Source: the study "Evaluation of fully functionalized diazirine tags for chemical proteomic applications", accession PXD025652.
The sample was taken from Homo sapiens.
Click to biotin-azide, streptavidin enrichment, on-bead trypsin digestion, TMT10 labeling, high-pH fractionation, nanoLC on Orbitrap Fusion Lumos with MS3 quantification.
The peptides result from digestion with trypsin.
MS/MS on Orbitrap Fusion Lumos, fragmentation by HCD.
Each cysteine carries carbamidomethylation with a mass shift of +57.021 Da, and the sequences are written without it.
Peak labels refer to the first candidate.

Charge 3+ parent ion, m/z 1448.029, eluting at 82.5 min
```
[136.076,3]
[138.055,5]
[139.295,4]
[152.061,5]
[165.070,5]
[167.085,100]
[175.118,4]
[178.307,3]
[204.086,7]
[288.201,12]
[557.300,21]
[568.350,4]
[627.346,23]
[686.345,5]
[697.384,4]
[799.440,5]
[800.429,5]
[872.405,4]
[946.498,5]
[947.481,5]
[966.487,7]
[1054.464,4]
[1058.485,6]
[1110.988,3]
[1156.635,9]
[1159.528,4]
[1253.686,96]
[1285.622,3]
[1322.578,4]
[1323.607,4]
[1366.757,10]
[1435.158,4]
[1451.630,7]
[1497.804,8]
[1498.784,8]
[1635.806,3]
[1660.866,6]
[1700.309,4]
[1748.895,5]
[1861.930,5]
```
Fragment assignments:
175.118 y1 +R
288.201 y2 +L
557.300 y5 +PGD
686.345 y6 +E
799.440 y7 +L
946.498 y8 +F
1156.635 y10 +PL
1253.686 y11 +P
627.346 y11++
1366.757 y12 +L
1497.804 y13 +M
1660.866 y14 +Y
1861.930 y16 +NS
872.405 b7
1058.485 b8 +W
1159.528 b9 +T
1322.578 b10 +Y
1451.630 b11 +E
1110.988 b18++
568.350 int. PPLFL
136.076 imm. Y
Proposed sequence: SIGHQWYWTYEYTDYGGLIFNSYMLPPLFLEPGDLR (0.99)
PTMs: none
Formula: C208H285N45O56S
Backbone bonds with an ion: 18 of 35
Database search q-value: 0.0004
Protein match: Cytochrome c oxidase subunit 2 (MT-CO2, P00403)
Taxon: Homo sapiens
Measured neutral mass: 4341.065 Da
Order not shown by the fragments: S1-Y7, Y12-L18, I19-F20, N21-S22, P27-L28, P32-D34